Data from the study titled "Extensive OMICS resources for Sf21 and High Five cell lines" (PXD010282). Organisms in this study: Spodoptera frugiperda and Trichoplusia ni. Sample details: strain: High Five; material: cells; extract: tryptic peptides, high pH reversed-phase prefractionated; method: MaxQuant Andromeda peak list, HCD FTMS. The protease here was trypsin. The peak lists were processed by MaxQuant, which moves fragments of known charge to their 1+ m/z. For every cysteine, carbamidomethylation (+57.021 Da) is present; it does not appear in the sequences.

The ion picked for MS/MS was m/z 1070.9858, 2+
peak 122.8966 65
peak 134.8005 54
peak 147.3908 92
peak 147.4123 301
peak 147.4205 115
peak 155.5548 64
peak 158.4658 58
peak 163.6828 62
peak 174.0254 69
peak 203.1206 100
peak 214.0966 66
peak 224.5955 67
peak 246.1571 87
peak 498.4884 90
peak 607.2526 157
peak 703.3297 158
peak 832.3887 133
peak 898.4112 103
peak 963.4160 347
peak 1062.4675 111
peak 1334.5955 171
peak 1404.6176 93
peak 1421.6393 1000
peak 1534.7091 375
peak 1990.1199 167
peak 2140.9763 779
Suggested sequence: MVDNFISENKMEAEQEAR (90%)
Mods: none; Formula: C88H141N25O33S2; Calculated monoisotopic mass: 2139.9565 Da; Share of listed intensity explained: 58%; Bond coverage: 8 of 17; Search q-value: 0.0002; Residues whose order the peaks leave open: M1-D3, N4-F5, E8-K10, A13-E16, A17-R18
Labelled peaks:
peak 122.8966 65 ?
peak 134.8005 54 ?
peak 147.3908 92 ?
peak 147.4123 301 ?
peak 147.4205 115 ?
peak 155.5548 64 ?
peak 158.4658 58 ?
peak 163.6828 62 ?
peak 174.0254 69 ?
peak 203.1206 100 a2
peak 214.0966 66 ?
peak 224.5955 67 ?
peak 246.1571 87 y2
peak 498.4884 90 ?
peak 607.2526 157 b5
peak 703.3297 158 y6
peak 832.3887 133 y7
peak 898.4112 103 y15^2+
peak 963.4160 347 y8
peak 1062.4675 111 precursor-NH3^2+
peak 1334.5955 171 y11
peak 1404.6176 93 y12-NH3
peak 1421.6393 1000 y12
peak 1534.7091 375 y13
peak 1990.1199 167 ?
peak 2140.9763 779 ?